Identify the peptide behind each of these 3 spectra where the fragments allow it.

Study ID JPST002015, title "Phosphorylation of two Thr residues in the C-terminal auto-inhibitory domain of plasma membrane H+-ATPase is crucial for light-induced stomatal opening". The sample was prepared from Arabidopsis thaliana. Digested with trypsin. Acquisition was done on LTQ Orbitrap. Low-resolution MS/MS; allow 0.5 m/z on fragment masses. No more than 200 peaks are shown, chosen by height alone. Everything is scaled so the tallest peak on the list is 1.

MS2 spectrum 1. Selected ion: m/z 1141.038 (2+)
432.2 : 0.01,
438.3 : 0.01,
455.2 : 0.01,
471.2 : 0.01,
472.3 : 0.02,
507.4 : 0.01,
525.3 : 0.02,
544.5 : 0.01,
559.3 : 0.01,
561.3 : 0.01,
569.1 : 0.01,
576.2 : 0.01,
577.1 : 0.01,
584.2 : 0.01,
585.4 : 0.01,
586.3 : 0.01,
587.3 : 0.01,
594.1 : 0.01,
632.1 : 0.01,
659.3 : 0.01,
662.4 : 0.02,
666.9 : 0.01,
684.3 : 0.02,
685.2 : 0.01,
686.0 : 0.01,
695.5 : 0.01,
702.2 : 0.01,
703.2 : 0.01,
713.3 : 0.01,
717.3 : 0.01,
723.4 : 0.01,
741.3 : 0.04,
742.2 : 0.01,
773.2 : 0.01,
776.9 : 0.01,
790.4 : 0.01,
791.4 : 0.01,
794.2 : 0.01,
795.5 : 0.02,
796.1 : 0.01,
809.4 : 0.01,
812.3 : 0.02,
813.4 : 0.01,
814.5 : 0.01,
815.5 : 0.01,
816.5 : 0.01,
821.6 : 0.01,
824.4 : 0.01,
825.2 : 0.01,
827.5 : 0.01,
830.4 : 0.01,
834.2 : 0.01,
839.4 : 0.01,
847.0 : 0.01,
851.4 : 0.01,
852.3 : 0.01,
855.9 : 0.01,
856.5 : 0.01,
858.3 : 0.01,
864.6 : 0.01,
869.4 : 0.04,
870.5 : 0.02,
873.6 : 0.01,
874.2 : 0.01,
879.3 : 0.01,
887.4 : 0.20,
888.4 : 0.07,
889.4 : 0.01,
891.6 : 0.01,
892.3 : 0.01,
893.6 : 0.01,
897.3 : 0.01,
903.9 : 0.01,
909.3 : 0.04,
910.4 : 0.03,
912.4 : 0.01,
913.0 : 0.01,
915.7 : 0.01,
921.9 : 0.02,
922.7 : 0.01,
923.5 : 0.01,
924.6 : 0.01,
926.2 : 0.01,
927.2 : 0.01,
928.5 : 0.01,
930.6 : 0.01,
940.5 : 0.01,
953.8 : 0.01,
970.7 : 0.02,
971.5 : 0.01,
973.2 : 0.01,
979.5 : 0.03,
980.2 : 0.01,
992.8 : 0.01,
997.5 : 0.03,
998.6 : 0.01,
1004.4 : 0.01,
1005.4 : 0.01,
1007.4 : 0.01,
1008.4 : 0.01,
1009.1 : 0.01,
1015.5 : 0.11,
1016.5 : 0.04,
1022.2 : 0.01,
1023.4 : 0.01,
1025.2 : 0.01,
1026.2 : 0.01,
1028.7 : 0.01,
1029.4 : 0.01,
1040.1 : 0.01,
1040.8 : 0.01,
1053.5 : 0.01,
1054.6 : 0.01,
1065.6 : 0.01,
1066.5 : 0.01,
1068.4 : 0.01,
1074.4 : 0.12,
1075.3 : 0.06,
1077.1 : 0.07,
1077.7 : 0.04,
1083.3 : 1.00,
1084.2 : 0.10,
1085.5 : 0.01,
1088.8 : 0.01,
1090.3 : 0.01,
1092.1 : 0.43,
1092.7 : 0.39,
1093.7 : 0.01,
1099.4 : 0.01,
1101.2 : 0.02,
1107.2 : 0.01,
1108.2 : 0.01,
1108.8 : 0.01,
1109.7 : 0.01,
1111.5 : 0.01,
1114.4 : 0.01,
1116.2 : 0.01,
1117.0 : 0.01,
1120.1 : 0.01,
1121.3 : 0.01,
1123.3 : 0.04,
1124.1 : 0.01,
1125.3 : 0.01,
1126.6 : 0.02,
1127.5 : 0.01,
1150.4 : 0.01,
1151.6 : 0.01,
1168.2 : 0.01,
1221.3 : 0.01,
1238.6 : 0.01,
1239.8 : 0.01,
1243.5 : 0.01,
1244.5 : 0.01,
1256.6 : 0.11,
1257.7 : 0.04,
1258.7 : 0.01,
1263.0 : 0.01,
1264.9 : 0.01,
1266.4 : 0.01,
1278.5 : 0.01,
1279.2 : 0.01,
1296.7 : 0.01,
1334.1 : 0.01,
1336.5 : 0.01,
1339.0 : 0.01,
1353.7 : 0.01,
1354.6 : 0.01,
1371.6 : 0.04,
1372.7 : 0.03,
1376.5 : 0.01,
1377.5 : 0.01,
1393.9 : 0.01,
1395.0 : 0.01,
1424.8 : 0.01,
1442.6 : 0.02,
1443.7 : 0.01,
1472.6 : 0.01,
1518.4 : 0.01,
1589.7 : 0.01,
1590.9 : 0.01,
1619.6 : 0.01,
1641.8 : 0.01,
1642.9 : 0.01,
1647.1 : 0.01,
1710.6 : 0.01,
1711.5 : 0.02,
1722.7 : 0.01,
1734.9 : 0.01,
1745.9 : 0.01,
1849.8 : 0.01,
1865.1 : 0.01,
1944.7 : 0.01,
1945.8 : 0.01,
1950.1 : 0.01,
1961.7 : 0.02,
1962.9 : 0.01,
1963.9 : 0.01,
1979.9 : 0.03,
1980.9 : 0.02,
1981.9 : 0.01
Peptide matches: {"[Gln->pyro-Glu]-QLVNSS[Phospho]FADLQKPQTELDGK": "75%", "[Gln->pyro-Glu]-QLVNS[Phospho]SFADLQKPQTELDGK": "20%"}
Same sequence; the site is what is uncertain.
Explained peaks for the leading candidate:
y8+	887.4
y9+ +K	1015.5
y11+ +LQ	1256.6
y12+ +D	1371.6
y13+ +A	1442.6
y17++	979.5
y8-H2O+	869.4
b7-H3PO4+	741.3
b18-H3PO4+	1979.9
precursor-H3PO4++	1092.1
b7-H3PO4+ isotope	742.2
y8-H2O+ isotope	870.5
y8+ isotope	888.4
y9+ isotope	1016.5
y11+ isotope	1257.7
y12+ isotope	1372.7
y13+ isotope	1443.7
b18-H3PO4+ isotope	1980.9

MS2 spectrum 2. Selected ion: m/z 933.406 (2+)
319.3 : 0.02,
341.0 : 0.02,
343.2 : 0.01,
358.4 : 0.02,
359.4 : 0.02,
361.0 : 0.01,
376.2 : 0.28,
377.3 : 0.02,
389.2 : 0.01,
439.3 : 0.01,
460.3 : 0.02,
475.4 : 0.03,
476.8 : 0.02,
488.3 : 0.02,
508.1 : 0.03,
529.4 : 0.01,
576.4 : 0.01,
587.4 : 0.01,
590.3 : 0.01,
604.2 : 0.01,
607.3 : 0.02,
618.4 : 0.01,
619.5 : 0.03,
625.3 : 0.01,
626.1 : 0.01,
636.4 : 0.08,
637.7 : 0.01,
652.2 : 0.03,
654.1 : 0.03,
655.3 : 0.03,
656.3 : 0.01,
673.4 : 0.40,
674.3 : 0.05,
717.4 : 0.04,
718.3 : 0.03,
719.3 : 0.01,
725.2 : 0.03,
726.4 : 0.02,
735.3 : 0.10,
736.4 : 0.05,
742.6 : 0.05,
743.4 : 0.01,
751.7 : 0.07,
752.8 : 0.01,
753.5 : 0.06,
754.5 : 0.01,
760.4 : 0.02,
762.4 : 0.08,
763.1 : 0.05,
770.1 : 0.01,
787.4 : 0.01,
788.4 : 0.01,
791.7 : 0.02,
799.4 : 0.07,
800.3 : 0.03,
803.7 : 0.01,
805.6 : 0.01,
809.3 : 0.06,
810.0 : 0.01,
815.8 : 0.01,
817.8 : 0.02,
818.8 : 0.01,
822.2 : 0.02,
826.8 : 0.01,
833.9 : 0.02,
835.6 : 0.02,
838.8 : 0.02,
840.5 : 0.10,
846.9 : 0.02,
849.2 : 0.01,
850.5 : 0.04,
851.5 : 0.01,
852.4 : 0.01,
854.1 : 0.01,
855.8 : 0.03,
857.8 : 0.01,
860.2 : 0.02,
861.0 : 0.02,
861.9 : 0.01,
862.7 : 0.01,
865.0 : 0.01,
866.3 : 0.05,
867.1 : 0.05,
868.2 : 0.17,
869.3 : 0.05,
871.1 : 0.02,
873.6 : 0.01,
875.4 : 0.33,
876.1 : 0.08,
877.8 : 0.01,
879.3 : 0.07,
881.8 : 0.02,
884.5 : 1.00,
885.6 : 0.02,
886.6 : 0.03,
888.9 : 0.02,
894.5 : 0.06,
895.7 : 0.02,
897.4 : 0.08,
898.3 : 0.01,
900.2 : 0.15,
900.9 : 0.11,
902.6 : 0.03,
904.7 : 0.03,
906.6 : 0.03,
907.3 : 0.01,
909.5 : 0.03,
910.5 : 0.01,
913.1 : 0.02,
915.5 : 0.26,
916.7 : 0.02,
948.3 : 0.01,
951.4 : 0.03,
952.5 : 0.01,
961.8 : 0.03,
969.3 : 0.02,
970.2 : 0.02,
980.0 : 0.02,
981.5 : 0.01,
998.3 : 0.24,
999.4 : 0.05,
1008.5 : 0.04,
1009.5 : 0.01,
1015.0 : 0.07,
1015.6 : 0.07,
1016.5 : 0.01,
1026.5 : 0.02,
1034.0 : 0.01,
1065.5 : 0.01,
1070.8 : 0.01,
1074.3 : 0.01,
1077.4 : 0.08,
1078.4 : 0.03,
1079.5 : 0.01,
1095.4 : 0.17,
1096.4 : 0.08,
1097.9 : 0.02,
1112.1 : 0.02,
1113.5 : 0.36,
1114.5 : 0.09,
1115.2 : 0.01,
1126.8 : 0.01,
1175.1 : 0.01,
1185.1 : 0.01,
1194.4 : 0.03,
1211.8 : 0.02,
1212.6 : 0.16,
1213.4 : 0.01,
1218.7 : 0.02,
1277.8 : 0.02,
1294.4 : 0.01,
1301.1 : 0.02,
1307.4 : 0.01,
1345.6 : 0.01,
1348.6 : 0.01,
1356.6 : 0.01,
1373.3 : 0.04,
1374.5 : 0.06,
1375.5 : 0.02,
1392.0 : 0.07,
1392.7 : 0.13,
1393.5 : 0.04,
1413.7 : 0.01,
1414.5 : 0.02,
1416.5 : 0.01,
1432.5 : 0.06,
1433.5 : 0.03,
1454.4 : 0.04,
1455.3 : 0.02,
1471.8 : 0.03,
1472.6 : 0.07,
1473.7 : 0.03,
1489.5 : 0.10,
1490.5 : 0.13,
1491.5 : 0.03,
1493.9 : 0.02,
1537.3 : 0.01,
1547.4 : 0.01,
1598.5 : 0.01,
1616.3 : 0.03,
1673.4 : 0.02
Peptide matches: {"FTQGGYVDTGS[Phospho]PTVGSGR": "99%"}
Formula: C76H117N22O31P
Explained peaks:
y4+	376.2
y5+ +V	475.4
y7+ +PT	673.4
y9+ +GS[Phospho]	897.4
y10+ +T	998.3
y11+ +D	1113.5
y12+ +V	1212.6
y14+ +GY	1432.5
y15+ +G	1489.5
b7+	753.5
b8+ +D	868.2
b10+ +TG	1026.5
b14+	1490.5
y8-H3PO4+	742.6
y9-H3PO4+	799.4
y9-H2O+	879.3
y10-H3PO4+	900.2
y11-H3PO4+	1015.6
y15-H2O+	1471.8
b6-H2O+	636.4
b7-H2O+	735.3
b9-H2O+	951.4
b10-H2O+	1008.5
b13-NH3+	1374.5
b14-H3PO4+	1392.7
y8+ or a8+	840.5
b11-H3PO4+ or y11-H2O+	1095.4
precursor-H3PO4++	884.5
y7+ isotope	674.3
b7+ isotope	754.5
y9-H3PO4+ isotope	800.3
b8+ isotope	869.3
y9+ isotope	898.3
y10+ isotope	999.4
y11-H3PO4+ isotope	1016.5
b14-H3PO4+ isotope	1393.5
y14+ isotope	1433.5
b14+ isotope	1491.5

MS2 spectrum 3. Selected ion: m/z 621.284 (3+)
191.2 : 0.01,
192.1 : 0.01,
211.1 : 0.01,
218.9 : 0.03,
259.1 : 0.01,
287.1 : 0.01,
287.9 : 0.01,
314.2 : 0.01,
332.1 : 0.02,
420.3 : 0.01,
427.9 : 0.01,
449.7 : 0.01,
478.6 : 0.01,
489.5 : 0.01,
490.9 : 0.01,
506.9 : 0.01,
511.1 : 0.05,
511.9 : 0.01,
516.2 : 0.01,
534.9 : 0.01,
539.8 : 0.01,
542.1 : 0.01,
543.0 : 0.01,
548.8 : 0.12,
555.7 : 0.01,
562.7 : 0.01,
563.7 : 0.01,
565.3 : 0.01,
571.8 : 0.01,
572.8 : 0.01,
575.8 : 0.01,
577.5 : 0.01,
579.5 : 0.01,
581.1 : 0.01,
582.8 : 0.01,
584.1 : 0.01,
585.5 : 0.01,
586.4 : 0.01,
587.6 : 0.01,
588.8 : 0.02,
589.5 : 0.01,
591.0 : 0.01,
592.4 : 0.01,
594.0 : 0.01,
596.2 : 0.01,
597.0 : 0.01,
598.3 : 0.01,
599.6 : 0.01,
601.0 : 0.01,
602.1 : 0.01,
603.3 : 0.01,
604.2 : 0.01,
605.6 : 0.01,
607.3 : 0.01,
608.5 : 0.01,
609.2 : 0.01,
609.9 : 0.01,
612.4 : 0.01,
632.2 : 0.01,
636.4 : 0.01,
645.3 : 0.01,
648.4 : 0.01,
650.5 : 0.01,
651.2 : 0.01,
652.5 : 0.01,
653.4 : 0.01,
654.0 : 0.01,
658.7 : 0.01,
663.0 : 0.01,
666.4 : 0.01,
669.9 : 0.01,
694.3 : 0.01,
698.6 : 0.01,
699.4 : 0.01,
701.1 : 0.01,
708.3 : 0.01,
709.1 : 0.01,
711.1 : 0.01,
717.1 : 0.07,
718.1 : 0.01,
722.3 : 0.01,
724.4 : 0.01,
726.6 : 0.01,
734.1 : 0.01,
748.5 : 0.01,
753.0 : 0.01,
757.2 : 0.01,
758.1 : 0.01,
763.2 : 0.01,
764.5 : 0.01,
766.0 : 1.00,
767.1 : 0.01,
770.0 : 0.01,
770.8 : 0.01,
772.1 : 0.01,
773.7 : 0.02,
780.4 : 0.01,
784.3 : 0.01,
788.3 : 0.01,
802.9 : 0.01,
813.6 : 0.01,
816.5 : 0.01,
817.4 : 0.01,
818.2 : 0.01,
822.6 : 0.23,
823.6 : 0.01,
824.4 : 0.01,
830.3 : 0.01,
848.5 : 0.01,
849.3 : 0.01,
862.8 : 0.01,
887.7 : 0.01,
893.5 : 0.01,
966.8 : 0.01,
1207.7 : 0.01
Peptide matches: {"SMIPQNLGSFKEES[Phospho]SK": "30%", "SMIPQNLGSFKEESS[Phospho]K": "30%", "SMIPQNLGS[Phospho]FKEESSK": "25%"}
Same sequence; the site is what is uncertain.
Explained peaks for the leading candidate:
y14++	822.6
y14+++	548.8
b2+ +SM	218.9
y13-H3PO4++	717.1
y13++ or b14-H3PO4++	766.0